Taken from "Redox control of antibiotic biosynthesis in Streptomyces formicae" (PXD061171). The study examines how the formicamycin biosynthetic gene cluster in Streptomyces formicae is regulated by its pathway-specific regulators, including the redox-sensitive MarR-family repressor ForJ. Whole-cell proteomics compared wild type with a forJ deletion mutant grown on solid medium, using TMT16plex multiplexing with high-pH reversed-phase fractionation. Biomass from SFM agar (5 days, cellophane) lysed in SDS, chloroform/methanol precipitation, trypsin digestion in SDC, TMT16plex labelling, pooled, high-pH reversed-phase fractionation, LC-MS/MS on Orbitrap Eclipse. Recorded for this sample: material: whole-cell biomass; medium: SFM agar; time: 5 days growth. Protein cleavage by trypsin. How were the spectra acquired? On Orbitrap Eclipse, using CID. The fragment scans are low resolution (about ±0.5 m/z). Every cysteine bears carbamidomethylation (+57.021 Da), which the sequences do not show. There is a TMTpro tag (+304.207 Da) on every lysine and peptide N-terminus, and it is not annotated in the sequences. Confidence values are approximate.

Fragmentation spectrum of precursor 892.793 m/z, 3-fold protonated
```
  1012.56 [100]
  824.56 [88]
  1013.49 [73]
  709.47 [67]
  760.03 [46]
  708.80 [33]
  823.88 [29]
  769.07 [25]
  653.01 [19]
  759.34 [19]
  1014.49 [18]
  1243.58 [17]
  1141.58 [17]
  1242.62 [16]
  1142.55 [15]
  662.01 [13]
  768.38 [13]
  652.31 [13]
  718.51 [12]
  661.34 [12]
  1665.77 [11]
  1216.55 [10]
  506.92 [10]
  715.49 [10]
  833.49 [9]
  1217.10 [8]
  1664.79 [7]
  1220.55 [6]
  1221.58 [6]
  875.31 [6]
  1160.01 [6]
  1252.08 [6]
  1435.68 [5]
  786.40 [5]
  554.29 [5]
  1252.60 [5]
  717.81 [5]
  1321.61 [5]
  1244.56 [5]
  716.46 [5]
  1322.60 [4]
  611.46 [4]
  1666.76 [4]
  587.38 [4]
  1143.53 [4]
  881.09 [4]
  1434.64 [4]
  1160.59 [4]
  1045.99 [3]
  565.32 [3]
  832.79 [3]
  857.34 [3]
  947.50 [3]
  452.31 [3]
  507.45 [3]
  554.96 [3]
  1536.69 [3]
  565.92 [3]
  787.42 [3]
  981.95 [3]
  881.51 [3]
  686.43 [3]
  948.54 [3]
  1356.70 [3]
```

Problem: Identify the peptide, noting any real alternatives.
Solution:
  FSFFNCLTLTEPEAGADLLAR (99%)

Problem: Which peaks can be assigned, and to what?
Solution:
b1	452.31
y10^2+	506.92
y5	587.38
b8^2+	661.34
b3	686.43
y7	715.49
y7 iso1	716.46
b10-H2O^2+	759.34
b10^2+ or y8-H2O	768.38
y8	786.40
y8 iso1	787.42
b11-H2O^2+	823.88
b4	833.49
b12^2+	881.51
b5	947.50
y10	1012.56
y10 iso1	1013.49
y11	1141.58
y11 iso1	1142.55
b19^2+	1216.55
b7	1220.55
b7 iso1	1221.58
y12	1242.62
b8	1321.61
b8 iso1	1322.60
b9	1434.64
b11	1664.79

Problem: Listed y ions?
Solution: y5, y7, y8, y10, y11 and y12.

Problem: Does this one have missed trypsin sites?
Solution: None present.